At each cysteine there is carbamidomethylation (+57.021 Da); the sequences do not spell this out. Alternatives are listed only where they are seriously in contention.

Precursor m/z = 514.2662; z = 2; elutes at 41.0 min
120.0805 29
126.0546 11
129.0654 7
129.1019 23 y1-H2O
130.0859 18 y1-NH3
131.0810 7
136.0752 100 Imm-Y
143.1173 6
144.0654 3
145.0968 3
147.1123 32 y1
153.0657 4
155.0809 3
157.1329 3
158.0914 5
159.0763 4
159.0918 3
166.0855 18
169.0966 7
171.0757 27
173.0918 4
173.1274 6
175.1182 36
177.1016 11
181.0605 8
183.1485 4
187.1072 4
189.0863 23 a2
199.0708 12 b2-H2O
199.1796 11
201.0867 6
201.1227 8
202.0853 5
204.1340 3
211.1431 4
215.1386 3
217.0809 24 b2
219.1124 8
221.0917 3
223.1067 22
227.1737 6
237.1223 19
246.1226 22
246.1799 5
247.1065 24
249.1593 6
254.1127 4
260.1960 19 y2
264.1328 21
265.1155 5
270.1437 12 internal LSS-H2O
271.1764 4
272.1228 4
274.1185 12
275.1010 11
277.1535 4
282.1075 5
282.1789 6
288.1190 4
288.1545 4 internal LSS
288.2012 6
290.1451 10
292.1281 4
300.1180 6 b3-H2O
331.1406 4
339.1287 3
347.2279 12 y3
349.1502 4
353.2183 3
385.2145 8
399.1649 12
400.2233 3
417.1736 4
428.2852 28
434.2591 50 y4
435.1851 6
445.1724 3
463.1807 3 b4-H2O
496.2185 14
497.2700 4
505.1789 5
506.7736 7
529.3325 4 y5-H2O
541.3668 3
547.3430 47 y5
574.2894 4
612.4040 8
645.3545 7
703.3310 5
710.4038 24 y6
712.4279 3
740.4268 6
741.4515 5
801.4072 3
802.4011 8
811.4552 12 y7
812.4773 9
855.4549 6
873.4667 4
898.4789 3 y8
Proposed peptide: ESTYLSSLK
Reliability: 99%
Modifications: none
Elemental formula: C45H74N10O17
Error: -5.3 ppm
Protein: NGFI-A-binding protein 2 (Nab2, Q61127)
Position in protein: 353-361
Species: Mus musculus
Observed mass: 1026.518 Da
Order not shown by the fragments: none

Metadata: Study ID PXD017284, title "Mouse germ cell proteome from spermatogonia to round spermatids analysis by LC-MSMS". Species: Mus musculus. Sample details: material: male germ cells; fraction: fraction 1. Cleavage enzyme: trypsin. Recorded with HCD fragmentation (instrument: Q Exactive HF).